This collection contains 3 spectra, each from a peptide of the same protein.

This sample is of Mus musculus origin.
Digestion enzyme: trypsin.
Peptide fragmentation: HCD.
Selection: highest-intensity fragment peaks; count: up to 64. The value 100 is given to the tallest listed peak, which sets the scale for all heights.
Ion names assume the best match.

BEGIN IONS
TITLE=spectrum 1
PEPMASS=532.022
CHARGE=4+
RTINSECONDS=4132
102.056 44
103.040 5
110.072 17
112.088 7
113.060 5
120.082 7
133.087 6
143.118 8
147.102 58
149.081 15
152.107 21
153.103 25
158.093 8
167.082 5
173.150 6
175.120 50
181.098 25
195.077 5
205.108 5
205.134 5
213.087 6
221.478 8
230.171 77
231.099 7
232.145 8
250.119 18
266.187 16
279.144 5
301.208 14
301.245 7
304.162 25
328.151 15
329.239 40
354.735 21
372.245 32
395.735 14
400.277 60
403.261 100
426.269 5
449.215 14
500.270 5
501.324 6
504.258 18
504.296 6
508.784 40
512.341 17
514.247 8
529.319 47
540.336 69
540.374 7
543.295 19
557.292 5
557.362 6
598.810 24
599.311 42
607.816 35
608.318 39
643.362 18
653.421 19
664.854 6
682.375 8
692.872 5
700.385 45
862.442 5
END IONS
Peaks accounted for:
ion	m/z
y1	175.12
y2	304.16
y4^2+	395.74
y6^2+	508.78
b1	329.24
b2	400.28
b3	529.32
b4	643.36
b5	700.39
y1-17	158.09
y6-17^2+	500.27
y7-98^2+	543.30
y8-98^2+	607.82
y10-98^2+	692.87
b5-18	682.38
a1	301.25
a3	501.32
immonium E	102.06
immonium R-17	112.09
cleaved tag	230.17
y8-98^2+ isotope	608.32
Peptide: [TMT6plex]-VAENGLES[Phospho]PEK[TMT6plex]EER [0.99]

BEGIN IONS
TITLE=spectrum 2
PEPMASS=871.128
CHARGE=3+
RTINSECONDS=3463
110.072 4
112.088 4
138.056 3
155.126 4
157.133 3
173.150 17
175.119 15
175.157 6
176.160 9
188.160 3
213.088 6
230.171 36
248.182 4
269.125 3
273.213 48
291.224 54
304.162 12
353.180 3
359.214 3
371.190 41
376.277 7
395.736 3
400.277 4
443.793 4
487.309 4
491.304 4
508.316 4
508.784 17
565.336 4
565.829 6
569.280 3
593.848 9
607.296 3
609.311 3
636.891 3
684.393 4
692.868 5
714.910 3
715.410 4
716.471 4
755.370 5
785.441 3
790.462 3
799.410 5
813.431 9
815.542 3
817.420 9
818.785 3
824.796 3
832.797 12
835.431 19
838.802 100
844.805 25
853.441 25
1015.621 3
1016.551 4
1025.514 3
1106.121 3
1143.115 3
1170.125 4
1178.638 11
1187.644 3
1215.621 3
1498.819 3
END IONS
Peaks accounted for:
ion	m/z
y1	175.12
y2	304.16
y4	790.46
y4^2+	395.74
y6	1016.55
y6^2+	508.78
b1	359.21
b2	716.47
b3	815.54
b4^2+	443.79
b5	1015.62
b5^2+	508.32
b6^2+	565.34
b7^2+	593.85
b9^2+	714.91
y10-98^2+	692.87
immonium R-17	112.09
cleaved tag	230.17
b9^2+ isotope	715.41
Peptide: [TMT6plex]-EK[TMT6plex]VAENGLES[Phospho]PEK[TMT6plex]EER [0.99]

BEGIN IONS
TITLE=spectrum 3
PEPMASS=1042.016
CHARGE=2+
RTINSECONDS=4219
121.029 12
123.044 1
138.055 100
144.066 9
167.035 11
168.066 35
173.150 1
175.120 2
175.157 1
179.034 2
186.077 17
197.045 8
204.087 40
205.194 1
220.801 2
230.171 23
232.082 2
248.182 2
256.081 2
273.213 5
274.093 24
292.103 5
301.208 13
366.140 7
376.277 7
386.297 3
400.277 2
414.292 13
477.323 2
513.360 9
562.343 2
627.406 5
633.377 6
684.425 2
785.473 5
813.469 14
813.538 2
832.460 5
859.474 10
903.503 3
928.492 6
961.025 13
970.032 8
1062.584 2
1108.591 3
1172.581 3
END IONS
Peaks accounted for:
ion	m/z
y1	376.28
y3	562.34
y4	633.38
y6	859.47
b1	301.21
b2	414.29
b3	513.36
b4	627.41
b5	684.43
b6	813.47
y7-98	928.49
y9-98	1172.58
a1	273.21
a2	386.30
a6	785.47
cleaved tag	230.17
Peptide: [TMT6plex]-ALVNGEPM[Oxidation]S[Phospho]PEAGEK[TMT6plex] [0.99]

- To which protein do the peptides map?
  Serine/threonine-protein kinase LMTK3 (Lmtk3, Q5XJV6).

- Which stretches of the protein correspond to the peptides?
  EKVAENGLESPEKEER (938-953), VAENGLESPEKEER (940-953), ALVNGEPMSPEAGEK (954-968).

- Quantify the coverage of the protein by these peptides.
  Coverage 2% (31/1424 residues).